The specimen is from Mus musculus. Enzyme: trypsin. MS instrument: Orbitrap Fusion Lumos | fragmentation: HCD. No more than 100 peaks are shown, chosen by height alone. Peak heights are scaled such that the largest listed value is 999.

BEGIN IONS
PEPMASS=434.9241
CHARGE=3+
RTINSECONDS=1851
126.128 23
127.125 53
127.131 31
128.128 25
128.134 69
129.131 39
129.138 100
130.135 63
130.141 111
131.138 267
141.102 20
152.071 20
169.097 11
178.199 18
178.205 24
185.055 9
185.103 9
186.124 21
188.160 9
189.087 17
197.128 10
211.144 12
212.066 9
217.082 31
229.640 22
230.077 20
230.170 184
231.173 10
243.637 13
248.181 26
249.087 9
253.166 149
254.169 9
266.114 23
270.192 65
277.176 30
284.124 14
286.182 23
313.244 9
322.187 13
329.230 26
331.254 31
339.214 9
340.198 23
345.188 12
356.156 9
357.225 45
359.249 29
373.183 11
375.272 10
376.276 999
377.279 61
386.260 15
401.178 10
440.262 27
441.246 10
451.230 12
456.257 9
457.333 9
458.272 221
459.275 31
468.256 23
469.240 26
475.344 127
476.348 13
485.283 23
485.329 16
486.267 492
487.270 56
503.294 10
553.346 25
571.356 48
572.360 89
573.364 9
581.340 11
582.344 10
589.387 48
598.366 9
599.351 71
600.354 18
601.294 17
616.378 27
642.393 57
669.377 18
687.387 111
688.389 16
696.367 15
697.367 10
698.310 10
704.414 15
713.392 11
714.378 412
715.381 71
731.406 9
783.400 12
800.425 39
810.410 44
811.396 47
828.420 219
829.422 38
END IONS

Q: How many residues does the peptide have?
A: Length: 9 residues.

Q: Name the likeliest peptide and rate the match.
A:
1. LRSEIDNVK(tmt) 0.99

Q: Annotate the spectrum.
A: y1 +K(tmt) 376.276, y2 +V 475.344, y3 +N 589.387, y4 +D 704.414, b2 +LR 270.192, b3 +S 357.225, b4 +E 486.267, b4++ 243.637, b5 +I 599.351, b6 +D 714.378, b7 +N 828.420, y1-NH3 359.249, y2-H2O 457.333, y3-NH3 572.360, y4-NH3 687.387, b2-NH3 253.166, b3-H2O 339.214, b3-NH3 340.198, b4-H2O 468.256, b4-NH3 469.240, b5-H2O 581.340, b6-H2O 696.367, b7-H2O 810.410, b7-NH3 811.396, a3 329.230, a4 458.272, a5 571.356, a7 800.425, int SE-CO 189.087, int SE 217.082, int DN 230.077, int RSE 373.183, whole tag 230.170, reporter 126.128, reporter 127.125, reporter 127.131, reporter 128.128, reporter 128.134, reporter 129.131, reporter 129.138, reporter 130.135, reporter 130.141, reporter 131.138, whole tag isotope 231.173, b2-NH3 isotope 254.169, y1 isotope 377.279, a4 isotope 459.275, y2 isotope 476.348, b4 isotope 487.270, y3-NH3 isotope 573.364, b5 isotope 600.354, y4-NH3 isotope 688.389, b6-H2O isotope 697.367, b6 isotope 715.381, b7 isotope 829.422

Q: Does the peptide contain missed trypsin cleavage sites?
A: 1 skipped, after R2.

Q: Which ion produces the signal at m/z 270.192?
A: The signal at m/z 270.192 corresponds to b2, namely the first 2 residues (LR), charge 1+.

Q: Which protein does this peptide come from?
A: Keratin, type II cytoskeletal 5 (Krt5, Q922U2), residues 390 to 398; number of other genes with the same peptide: 1.

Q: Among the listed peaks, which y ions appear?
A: y1, y2, y3 and y4.